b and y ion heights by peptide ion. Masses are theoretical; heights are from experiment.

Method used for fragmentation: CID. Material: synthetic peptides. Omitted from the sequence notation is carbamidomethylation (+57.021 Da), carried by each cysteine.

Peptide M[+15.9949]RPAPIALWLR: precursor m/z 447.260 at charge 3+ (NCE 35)
175.119 = 40 = y1
201.102 = 20 = b3²⁺
237.645 = 10 = y3²⁺
285.147 = 200 = b5²⁺
288.203 = 130 = y2
294.187 = 210 = y4²⁺
329.705 = 160 = y5²⁺
341.689 = 240 = b6²⁺
377.207 = 460 = b7²⁺
401.197 = 20 = b3
433.749 = 999 = b8²⁺
434.774 = 120 = y7²⁺
470.292 = 10 = y8²⁺
472.234 = 80 = b4
474.282 = 669 = y3
526.789 = 310 = b9²⁺
569.286 = 20 = b5
583.331 = 100 = b10²⁺
587.366 = 320 = y4
658.404 = 280 = y5
682.370 = 140 = b6
753.408 = 190 = b7
771.488 = 20 = y6
866.492 = 20 = b8

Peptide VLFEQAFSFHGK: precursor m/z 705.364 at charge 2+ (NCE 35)
204.134 = 40 = y2
213.160 = 60 = b2
341.193 = 140 = y3
360.228 = 80 = b3
361.685 = 30 = y6²⁺
488.262 = 170 = y4
489.271 = 120 = b4
525.754 = 80 = y9²⁺
575.294 = 609 = y5
599.288 = 999 = y10²⁺
603.801 = 30 = b10²⁺
617.329 = 100 = b5
632.311 = 30 = b11²⁺
655.830 = 240 = y11²⁺
688.366 = 300 = b6
722.362 = 569 = y6
793.399 = 579 = y7
835.435 = 140 = b7
921.458 = 460 = y8
922.467 = 280 = b8
1050.500 = 380 = y9
1069.535 = 50 = b9
1197.569 = 400 = y10
1206.594 = 210 = b10
1263.616 = 60 = b11

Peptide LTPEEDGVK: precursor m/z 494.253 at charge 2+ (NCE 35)
215.139 = 130 = b2
387.187 = 999 = y7²⁺
773.368 = 420 = y7

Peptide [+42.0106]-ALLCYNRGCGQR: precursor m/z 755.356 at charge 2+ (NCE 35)
227.139 = 170 = b2
303.178 = 80 = y2
340.223 = 180 = b3
360.199 = 210 = y3
367.180 = 60 = y6²⁺
424.201 = 240 = y7²⁺
467.234 = 30 = b7²⁺
495.745 = 569 = b8²⁺
500.254 = 70 = b4
505.733 = 90 = y8²⁺
520.230 = 80 = y4
575.760 = 210 = b9²⁺
577.251 = 709 = y5
585.748 = 110 = y9²⁺
604.271 = 350 = b10²⁺
642.290 = 999 = y10²⁺
663.317 = 60 = b5
668.300 = 60 = b11²⁺
698.832 = 290 = y11²⁺
733.352 = 280 = y6
777.360 = 30 = b6
847.395 = 50 = y7
933.461 = 270 = b7
990.483 = 120 = b8
1010.458 = 180 = y8
1150.513 = 290 = b9
1170.489 = 20 = y9
1207.535 = 310 = b10
1335.593 = 280 = b11

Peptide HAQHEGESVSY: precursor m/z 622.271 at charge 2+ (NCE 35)
182.081 = 20 = y1
209.103 = 30 = b2
269.113 = 210 = y2
330.646 = 20 = b6²⁺
337.162 = 10 = b3
368.182 = 20 = y3
395.167 = 170 = b7²⁺
438.683 = 380 = b8²⁺
455.214 = 20 = y4
474.221 = 320 = b4
488.218 = 310 = b9²⁺
518.223 = 30 = y9²⁺
531.734 = 999 = b10²⁺
603.263 = 80 = b5
660.285 = 20 = b6
770.320 = 40 = y7
789.327 = 160 = b7
876.359 = 70 = b8
907.379 = 30 = y8
975.428 = 230 = b9
1035.438 = 20 = y9
1106.475 = 20 = y10

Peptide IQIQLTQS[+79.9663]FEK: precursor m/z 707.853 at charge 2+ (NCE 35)
242.150 = 709 = b2
276.155 = 70 = y2
355.234 = 380 = b3
359.644 = 10 = y5²⁺
410.168 = 20 = y6²⁺
423.224 = 90 = y3
466.710 = 90 = y7²⁺
483.293 = 240 = b4
530.739 = 30 = y8²⁺
587.281 = 210 = y9²⁺
590.222 = 270 = y4
596.377 = 250 = b5
651.310 = 250 = y10²⁺
697.424 = 120 = b6
718.281 = 30 = y5
819.328 = 609 = y6
825.483 = 200 = b7
932.412 = 470 = y7
992.481 = 10 = b8
1060.471 = 130 = y8
1173.555 = 999 = y9
1268.592 = 70 = b10

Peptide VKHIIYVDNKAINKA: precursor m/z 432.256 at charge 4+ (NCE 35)
183.118 = 10 = b3²⁺
215.475 = 10 = y6³⁺
218.150 = 30 = y2
223.142 = 10 = y4²⁺
228.171 = 30 = b2
239.660 = 10 = b4²⁺
258.661 = 40 = y5²⁺
285.181 = 10 = b7³⁺
296.202 = 240 = b5²⁺
322.708 = 40 = y6²⁺
323.524 = 20 = b8³⁺
324.854 = 20 = y9³⁺
332.193 = 80 = y3
361.538 = 60 = b9³⁺
365.230 = 70 = b3
377.734 = 120 = b6²⁺
379.730 = 999 = y7²⁺
404.236 = 100 = b10³⁺
416.903 = 110 = y11³⁺
427.268 = 40 = b7²⁺
437.243 = 30 = y8²⁺
445.277 = 100 = y4
454.598 = 20 = y12³⁺
465.610 = 20 = b12³⁺
478.314 = 300 = b4
484.782 = 480 = b8²⁺
486.777 = 130 = y9²⁺
500.284 = 90 = y13³⁺
503.624 = 30 = b13³⁺
516.314 = 170 = y5
541.803 = 180 = b9²⁺
542.982 = 120 = y14³⁺
546.323 = 100 = b14³⁺
568.309 = 909 = y10²⁺
591.398 = 110 = b5
605.851 = 80 = b10²⁺
624.851 = 90 = y11²⁺
641.369 = 50 = b11²⁺
644.409 = 20 = y6
681.393 = 20 = y12²⁺
697.911 = 10 = b12²⁺
749.922 = 30 = y13²⁺
754.461 = 20 = b6
873.479 = 10 = y8

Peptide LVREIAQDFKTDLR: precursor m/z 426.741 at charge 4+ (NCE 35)
175.119 = 30 = y1
185.134 = 130 = b3²⁺
213.160 = 50 = b2
249.655 = 20 = b4²⁺
288.203 = 549 = y2
298.828 = 30 = y7³⁺
306.197 = 70 = b5²⁺
341.716 = 90 = b6²⁺
365.193 = 60 = y9³⁺
369.261 = 40 = b3
390.224 = 999 = y6²⁺
400.896 = 20 = b10³⁺
403.230 = 40 = y3
405.745 = 80 = b7²⁺
447.738 = 190 = y7²⁺
463.259 = 330 = b8²⁺
472.921 = 360 = b12³⁺
498.303 = 889 = b4
504.278 = 120 = y4
511.767 = 260 = y8²⁺
530.958 = 819 = y13³⁺
547.285 = 599 = y9²⁺
603.828 = 60 = y10²⁺
611.388 = 140 = b5
682.425 = 90 = b6

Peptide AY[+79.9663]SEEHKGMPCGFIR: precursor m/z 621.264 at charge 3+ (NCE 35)
288.203 = 40 = y2
315.074 = 230 = b2
375.192 = 699 = y6²⁺
399.129 = 70 = b6²⁺
402.106 = 50 = b3
435.271 = 20 = y3
440.712 = 50 = y7²⁺
463.176 = 180 = b7²⁺
469.223 = 20 = y8²⁺
491.687 = 70 = b8²⁺
492.293 = 320 = y4
531.149 = 120 = b4
533.270 = 340 = y9²⁺
557.207 = 799 = b9²⁺
601.800 = 470 = y10²⁺
605.734 = 150 = b10²⁺
652.324 = 180 = y5
660.191 = 50 = b5
666.321 = 130 = y11²⁺
685.749 = 80 = b11²⁺
714.260 = 30 = b12²⁺
730.842 = 90 = y12²⁺
749.376 = 999 = y6
774.358 = 360 = y13²⁺
787.794 = 20 = b13²⁺
797.250 = 80 = b6
844.336 = 430 = b14²⁺
880.417 = 80 = y7
895.873 = 50 = y14²⁺
925.345 = 50 = b7
937.438 = 210 = y8
982.367 = 30 = b8
1065.533 = 20 = y9
1113.407 = 230 = b9

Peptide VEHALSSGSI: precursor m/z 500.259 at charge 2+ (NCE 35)
219.134 = 190 = y2
229.118 = 80 = b2
275.653 = 20 = b5²⁺
276.155 = 80 = y3
319.169 = 90 = b6²⁺
363.187 = 120 = y4
366.177 = 90 = b3
386.203 = 100 = y8²⁺
391.196 = 110 = b8²⁺
434.712 = 519 = b9²⁺
437.214 = 180 = b4
450.219 = 689 = y5
550.298 = 849 = b5
563.304 = 110 = y6
634.341 = 170 = y7
637.330 = 420 = b6
724.362 = 180 = b7
771.400 = 70 = y8
781.384 = 280 = b8
868.416 = 999 = b9
900.442 = 20 = y9